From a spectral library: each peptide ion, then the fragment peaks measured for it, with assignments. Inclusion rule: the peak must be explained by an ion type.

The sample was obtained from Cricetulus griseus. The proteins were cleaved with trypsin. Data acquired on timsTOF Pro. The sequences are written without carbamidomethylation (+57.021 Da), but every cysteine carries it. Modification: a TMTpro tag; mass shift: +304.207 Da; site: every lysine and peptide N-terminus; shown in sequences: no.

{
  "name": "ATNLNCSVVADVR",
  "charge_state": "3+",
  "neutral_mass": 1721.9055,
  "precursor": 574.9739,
  "masses": [175.1190, 274.1890, 376.2540, 460.2580, 477.2990, 559.3160, 563.3450, 591.3410, 658.3900, 704.4240, 745.4180, 818.4700, 905.4580],
  "heights": [444, 295, 181, 114, 275, 308, 65, 999, 161, 230, 262, 95, 143],
  "ion": ["y1+", "y2+", "b1+", "y4+", "b2+", "y5+", "a3+", "b3+", "y6+", "b4+", "y7+", "b5+", "y8+"]
}
Confidence: 0.99